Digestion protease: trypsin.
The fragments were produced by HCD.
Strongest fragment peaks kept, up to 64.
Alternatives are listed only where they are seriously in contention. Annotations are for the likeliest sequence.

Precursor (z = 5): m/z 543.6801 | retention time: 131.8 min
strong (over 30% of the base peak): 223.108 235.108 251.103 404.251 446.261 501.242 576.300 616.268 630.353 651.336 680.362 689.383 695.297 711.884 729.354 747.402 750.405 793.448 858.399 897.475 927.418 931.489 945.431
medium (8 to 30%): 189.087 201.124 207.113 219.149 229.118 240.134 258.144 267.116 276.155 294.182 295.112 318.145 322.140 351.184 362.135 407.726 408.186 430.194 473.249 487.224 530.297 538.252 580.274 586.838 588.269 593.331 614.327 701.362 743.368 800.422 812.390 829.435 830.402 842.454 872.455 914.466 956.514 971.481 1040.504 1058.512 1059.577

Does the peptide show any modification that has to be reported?
Negative.

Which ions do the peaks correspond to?
576.300	y5
729.354	b6
931.489	y8
630.353	y11^2
711.884	y12^2
747.402	y13^2
501.242	internal TRNE
404.251	y3
689.383	y6
1059.577	y9
322.140	internal SYA
201.124	a2
258.144	y2-H2O
1058.512	b9
1040.504	b9-H2O
229.118	b2
872.455	y15^2
701.362	a6
530.297	y9^2
430.194	internal GDKE
586.838	y10^2
276.155	y2
800.422	y7-NH3
914.466	y8-NH3
971.481	b8
487.224	internal DTRN

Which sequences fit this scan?
* IDTRNELESYAYSLKNQIGDKEK (98%)

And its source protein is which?
Endoplasmic reticulum chaperone BiP (HSPA5, P11021), residues 559 to 581.

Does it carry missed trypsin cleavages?
After R4, K15 and K21; 3 in total.